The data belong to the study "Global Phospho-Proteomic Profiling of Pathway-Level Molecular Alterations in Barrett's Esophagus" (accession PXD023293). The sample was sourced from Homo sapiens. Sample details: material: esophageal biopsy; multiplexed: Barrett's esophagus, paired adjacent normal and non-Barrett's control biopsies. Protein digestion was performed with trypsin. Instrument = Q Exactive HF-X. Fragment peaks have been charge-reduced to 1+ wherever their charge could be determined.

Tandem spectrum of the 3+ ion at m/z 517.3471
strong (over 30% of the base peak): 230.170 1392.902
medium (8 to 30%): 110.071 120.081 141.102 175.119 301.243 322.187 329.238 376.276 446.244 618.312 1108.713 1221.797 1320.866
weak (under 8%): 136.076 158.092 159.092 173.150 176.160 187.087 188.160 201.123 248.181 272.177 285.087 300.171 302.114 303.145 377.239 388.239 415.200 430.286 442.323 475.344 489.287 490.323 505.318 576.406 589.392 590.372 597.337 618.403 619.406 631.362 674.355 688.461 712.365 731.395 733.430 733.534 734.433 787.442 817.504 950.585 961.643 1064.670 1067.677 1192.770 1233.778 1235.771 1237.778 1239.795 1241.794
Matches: {"[TMT6plex]-VLFVEK[TMT6plex]K[TMT6plex]": "firm"}
Mods: a TMT 6/10/11-plex tag on the N-terminus, a TMT 6/10/11-plex tag on K6 and a TMT 6/10/11-plex tag on K7
Formula: C66[13C]12H131N12[15N]3O16
Mass error: -1.1 ppm
Intensity explained: 31%
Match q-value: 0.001
Protein: Large ribosomal subunit protein bL33m (MRPL33, O75394)
Protein's organism: Homo sapiens
Neutral mass: 1549.019 Da
Fragment assignments:
120.081: immonium F
230.170: whole tag
301.243: a1
329.238: b1
376.276: y1
442.323: b2
589.392: b3
688.461: b4
733.534: y2
817.504: b5
961.643: y4
1108.713: y5
1221.797: y6